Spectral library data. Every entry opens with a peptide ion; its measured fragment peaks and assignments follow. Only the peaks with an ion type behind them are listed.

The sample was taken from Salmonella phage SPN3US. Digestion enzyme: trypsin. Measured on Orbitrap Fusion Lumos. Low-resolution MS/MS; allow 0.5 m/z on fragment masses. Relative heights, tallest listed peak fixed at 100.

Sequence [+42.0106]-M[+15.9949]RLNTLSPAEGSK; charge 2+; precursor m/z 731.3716
129.18 44 y(1)-H2O
147.07 44 y(1)
234.20 34 y(2)
291.23 84 y(3)
402.28 12 y(4)-H2O
420.29 29 y(4)
570.43 14 y(6)-H2O
588.42 88 y(6)
636.90 26 y(12)²⁺
674.46 14 b(5)
675.39 36 y(7)
722.53 100 precursor-H2O²⁺
787.54 19 b(6)
856.41 15 b(7)-H2O
874.54 52 b(7)
889.58 10 y(9)
1042.67 10 b(9)
1116.68 11 y(11)
1171.56 13 b(10)
Probability: 99%

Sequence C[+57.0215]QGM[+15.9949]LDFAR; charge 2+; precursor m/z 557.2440
133.16 53 a(1)
175.22 43 y(1)
246.22 25 y(2)
272.14 29 b(2)-NH3
289.17 44 b(2)
329.18 17 b(3)-NH3
346.21 28 b(3)
393.30 65 y(3)
493.33 15 b(4)
508.18 92 y(4)
548.43 42 precursor-H2O²⁺
621.37 72 y(5)
768.42 14 y(6)
825.42 100 y(7)
826.44 17 y(7) M+1
Probability: 99%

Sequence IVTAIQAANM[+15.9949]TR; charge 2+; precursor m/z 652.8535
157.20 28 y(1)-H2O
175.16 65 y(1)
185.11 100 a(2)
213.15 58 b(2)
286.30 27 a(3)
314.12 27 b(3)
367.25 41 b(4)-H2O
385.32 28 b(4)
537.31 28 y(4)
596.45 36 y(11)²⁺
608.30 41 y(5)
643.98 74 precursor-H2O²⁺
679.37 44 y(6)
807.35 57 y(7)
920.52 27 y(8)
Probability: 99%

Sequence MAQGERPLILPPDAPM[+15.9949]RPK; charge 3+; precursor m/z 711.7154
129.19 9 y(1)-H2O
147.13 10 y(1)
175.15 18 a(2)
244.17 8 y(2)
442.34 10 b(8)²⁺
464.42 21 y(8)²⁺
498.98 12 b(9)²⁺
513.04 100 y(9)²⁺
644.43 13 y(5)
682.48 15 y(12)²⁺
715.49 16 y(6)
883.46 15 b(8)
927.49 26 y(8)
928.55 11 y(8) M+1
996.55 32 b(9)
997.51 18 b(9) M+1
1024.54 17 y(9)
1025.52 12 y(9) M+1
1109.64 40 b(10)
1110.64 26 b(10) M+1
Probability: 99%